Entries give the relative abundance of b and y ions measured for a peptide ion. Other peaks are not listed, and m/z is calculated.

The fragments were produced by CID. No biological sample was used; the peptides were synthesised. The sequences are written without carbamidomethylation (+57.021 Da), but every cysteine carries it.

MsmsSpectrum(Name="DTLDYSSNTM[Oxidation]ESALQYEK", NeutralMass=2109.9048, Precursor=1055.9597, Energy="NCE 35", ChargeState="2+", mass_to_charge=np.array([330.166, 439.219, 445.193, 567.277, 608.256, 665.303, 680.361, 695.288, 708.819, 751.398, 752.335, 782.320, 833.867, 838.430, 891.380, 896.363, 947.922, 967.473, 997.411, 998.446, 1114.509, 1144.446, 1215.556, 1273.489, 1329.599, 1360.521, 1416.631, 1431.558, 1503.663, 1544.642, 1666.726, 1672.701, 1781.753, 1835.764, 1964.807]), rel_int=np.array([30, 480, 120, 440, 230, 10, 500, 200, 30, 330, 110, 80, 280, 560, 170, 110, 310, 420, 210, 60, 380, 100, 540, 200, 440, 120, 850, 160, 1000, 270, 180, 340, 60, 110, 110]), assignment=["b(3)", "y(3)", "b(4)", "y(4)", "b(5)", "y(11)++", "y(5)", "b(6)", "y(12)++", "y(6)", "y(13)++", "b(7)", "y(14)++", "y(7)", "y(15)++", "b(8)", "y(16)++", "y(8)", "b(9)", "y(17)++", "y(9)", "b(10)", "y(10)", "b(11)", "y(11)", "b(12)", "y(12)", "b(13)", "y(13)", "b(14)", "y(14)", "b(15)", "y(15)", "b(16)", "b(17)"])

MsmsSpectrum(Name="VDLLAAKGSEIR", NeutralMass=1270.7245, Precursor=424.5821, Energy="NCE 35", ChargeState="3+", mass_to_charge=np.array([215.103, 288.203, 328.187, 345.201, 380.719, 416.238, 441.271, 472.780, 529.322, 561.299, 586.835]), rel_int=np.array([100, 60, 60, 10, 70, 260, 20, 350, 1000, 30, 570]), assignment=["b(2)", "y(2)", "b(3)", "y(6)++", "y(7)++", "y(8)++", "b(4)", "y(9)++", "y(10)++", "y(5)", "y(11)++"])

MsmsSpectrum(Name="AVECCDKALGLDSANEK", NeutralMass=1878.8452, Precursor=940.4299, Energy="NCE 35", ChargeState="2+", mass_to_charge=np.array([276.155, 300.155, 390.198, 417.204, 460.186, 461.235, 509.264, 548.267, 620.217, 663.294, 710.316, 735.244, 745.834, 776.378, 790.856, 833.400, 855.377, 863.339, 867.377, 904.911, 934.376, 946.484, 1017.521, 1047.460, 1104.481, 1145.616, 1217.565, 1260.643, 1332.592, 1419.624, 1420.674, 1490.661, 1580.704, 1604.704, 1709.747, 1733.747]), rel_int=np.array([20, 30, 80, 10, 60, 60, 20, 950, 70, 420, 30, 270, 50, 140, 440, 1000, 630, 120, 100, 140, 30, 140, 570, 620, 110, 380, 400, 130, 920, 50, 140, 80, 70, 100, 20, 30]), assignment=["y(2)", "b(3)", "y(3)", "y(8)++", "b(4)", "y(4)", "y(10)++", "y(5)", "b(5)", "y(6)", "b(13)++", "b(6)", "b(14)++", "y(7)", "y(14)++", "y(8)", "y(15)++", "b(7)", "b(16)++", "y(16)++", "b(8)", "y(9)", "y(10)", "b(9)", "b(10)", "y(11)", "b(11)", "y(12)", "b(12)", "b(13)", "y(13)", "b(14)", "y(14)", "b(15)", "y(15)", "b(16)"])

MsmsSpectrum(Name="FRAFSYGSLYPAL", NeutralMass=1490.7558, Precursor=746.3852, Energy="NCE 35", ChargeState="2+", mass_to_charge=np.array([300.192, 463.255, 522.282, 576.339, 596.793, 609.314, 645.319, 663.371, 672.851, 680.838, 720.393, 772.378, 829.399, 883.456, 916.431, 970.488, 1029.515, 1192.579]), rel_int=np.array([360, 120, 20, 10, 40, 20, 60, 20, 40, 190, 30, 40, 10, 10, 30, 20, 210, 1000]), assignment=["y(3)", "y(4)", "b(4)", "y(5)", "b(10)++", "b(5)", "b(11)++", "y(6)", "y(12)++", "b(12)++", "y(7)", "b(6)", "b(7)", "y(8)", "b(8)", "y(9)", "b(9)", "b(10)"])

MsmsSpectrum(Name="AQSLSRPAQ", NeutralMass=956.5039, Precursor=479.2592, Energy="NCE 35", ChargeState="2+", mass_to_charge=np.array([147.076, 200.103, 287.135, 315.166, 370.706, 400.219, 406.225, 443.741, 471.267, 558.299, 643.352, 671.383, 740.405, 758.416, 811.442]), rel_int=np.array([28, 380, 127, 296, 56, 99, 14, 70, 887, 408, 324, 225, 70, 1000, 85]), assignment=["y(1)", "b(2)", "b(3)", "y(3)", "b(7)++", "b(4)", "b(8)++", "y(8)++", "y(4)", "y(5)", "b(6)", "y(6)", "b(7)", "y(7)", "b(8)"])

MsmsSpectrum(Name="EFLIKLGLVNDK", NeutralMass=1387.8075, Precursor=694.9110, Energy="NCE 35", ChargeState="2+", mass_to_charge=np.array([262.140, 277.118, 372.736, 376.183, 390.202, 443.771, 457.789, 475.251, 500.314, 503.286, 556.856, 588.335, 630.390, 631.381, 645.357, 744.465, 758.441, 801.487, 886.536, 914.571, 999.620, 1013.639, 1112.704, 1127.682, 1242.709]), rel_int=np.array([44, 222, 200, 156, 311, 89, 67, 200, 67, 111, 289, 111, 267, 178, 844, 244, 911, 67, 1000, 67, 467, 89, 133, 44, 156]), assignment=["y(2)", "b(2)", "b(6)++", "y(3)", "b(3)", "y(8)++", "b(8)++", "y(4)", "y(9)++", "b(4)", "y(10)++", "y(5)", "y(11)++", "b(5)", "y(6)", "b(6)", "y(7)", "b(7)", "y(8)", "b(8)", "y(9)", "b(9)", "y(10)", "b(10)", "b(11)"])

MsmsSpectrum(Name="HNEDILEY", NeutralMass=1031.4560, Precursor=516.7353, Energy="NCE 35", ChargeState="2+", mass_to_charge=np.array([182.081, 311.124, 361.677, 424.208, 426.198, 496.179, 609.263, 722.347, 851.389]), rel_int=np.array([420, 120, 50, 60, 270, 20, 130, 370, 1000]), assignment=["y(1)", "y(2)", "b(6)++", "y(3)", "b(7)++", "b(4)", "b(5)", "b(6)", "b(7)"])